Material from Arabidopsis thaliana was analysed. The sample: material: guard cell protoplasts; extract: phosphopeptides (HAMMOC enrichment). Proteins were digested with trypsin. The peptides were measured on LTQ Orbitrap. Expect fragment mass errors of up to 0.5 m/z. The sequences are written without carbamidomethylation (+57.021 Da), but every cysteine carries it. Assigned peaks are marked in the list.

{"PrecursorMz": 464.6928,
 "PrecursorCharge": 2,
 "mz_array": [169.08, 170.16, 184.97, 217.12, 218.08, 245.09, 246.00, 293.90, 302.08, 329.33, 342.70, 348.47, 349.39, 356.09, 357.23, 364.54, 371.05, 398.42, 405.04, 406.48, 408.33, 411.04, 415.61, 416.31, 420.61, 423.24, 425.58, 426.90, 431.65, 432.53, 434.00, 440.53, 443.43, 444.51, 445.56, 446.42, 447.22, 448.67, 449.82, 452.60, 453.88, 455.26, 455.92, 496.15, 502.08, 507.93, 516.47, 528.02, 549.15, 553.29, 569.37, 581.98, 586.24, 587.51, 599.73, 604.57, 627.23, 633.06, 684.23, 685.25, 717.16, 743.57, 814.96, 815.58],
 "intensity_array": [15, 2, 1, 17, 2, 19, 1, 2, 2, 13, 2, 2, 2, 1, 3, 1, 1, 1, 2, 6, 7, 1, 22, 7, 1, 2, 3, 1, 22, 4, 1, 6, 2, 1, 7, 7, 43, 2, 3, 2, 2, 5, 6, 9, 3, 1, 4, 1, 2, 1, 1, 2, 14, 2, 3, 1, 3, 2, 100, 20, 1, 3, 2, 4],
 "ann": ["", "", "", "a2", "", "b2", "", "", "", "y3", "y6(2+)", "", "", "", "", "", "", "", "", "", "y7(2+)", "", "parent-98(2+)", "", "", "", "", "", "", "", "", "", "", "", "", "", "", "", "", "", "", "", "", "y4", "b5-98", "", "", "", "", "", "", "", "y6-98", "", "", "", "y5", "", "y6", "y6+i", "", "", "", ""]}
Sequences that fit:
1) LMGMS[+79.9663]PGR (confidence 0.99)
Monoisotopic mass: 927.3708 Da
Share of listed intensity explained: 53%
Bonds covered: 5 of 7
Order not shown by the fragments: P6-R8